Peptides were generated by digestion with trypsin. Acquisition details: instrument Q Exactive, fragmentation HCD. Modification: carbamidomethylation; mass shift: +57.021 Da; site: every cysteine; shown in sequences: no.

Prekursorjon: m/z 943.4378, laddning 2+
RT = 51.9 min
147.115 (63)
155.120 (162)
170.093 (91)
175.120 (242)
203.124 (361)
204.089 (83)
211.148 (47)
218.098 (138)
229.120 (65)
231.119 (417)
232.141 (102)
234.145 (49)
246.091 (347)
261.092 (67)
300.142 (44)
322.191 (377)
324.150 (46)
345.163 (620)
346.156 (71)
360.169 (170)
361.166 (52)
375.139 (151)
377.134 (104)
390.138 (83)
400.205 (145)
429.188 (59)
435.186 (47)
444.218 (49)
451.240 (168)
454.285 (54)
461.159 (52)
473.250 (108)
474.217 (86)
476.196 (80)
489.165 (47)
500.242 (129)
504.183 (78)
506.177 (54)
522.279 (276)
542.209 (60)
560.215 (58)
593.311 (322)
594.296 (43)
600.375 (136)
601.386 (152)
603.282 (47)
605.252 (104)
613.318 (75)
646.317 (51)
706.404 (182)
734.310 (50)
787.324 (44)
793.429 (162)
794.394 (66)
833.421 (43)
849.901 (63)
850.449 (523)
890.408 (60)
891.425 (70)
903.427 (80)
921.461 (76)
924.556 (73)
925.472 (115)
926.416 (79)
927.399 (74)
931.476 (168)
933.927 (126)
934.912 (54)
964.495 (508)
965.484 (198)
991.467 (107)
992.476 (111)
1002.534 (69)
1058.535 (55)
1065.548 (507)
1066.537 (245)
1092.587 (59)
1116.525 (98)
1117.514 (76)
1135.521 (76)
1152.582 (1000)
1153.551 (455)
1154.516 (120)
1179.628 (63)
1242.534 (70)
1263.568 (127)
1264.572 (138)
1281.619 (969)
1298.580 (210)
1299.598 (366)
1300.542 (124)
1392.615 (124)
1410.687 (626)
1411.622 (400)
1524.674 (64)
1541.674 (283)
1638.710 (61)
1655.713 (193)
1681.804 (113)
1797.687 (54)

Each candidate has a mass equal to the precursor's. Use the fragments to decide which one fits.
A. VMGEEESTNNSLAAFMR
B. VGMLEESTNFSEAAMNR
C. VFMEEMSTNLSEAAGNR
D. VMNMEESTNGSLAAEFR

VMNMEESTNGSLAAEFR (D). Matched b and y ions: 3 for A, 1 for B, 2 for C and 12 for D.

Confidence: 99%
Annotation:
y1+: 175.12
y2+: 322.19
y3+: 451.24
y4+: 522.28
y5+: 593.31
y6+: 706.40
y7+: 793.43
y8+: 850.45
y9+: 964.50
y10+: 1065.55
y11+: 1152.58
y12+: 1281.62
b2+: 231.12
b3+: 345.16
b5+: 605.25
y8-NH3+: 833.42
y14-NH3+: 1524.67
y15-NH3+: 1638.71
a2+: 203.12
precursor-NH3++: 934.91
int(MN-CO): 218.10
int(MN): 246.09
int(ME): 261.09
int(NME): 375.14
int(MNM): 377.13
int(MEE): 390.14
int(NMEE): 504.18
int(MNME): 506.18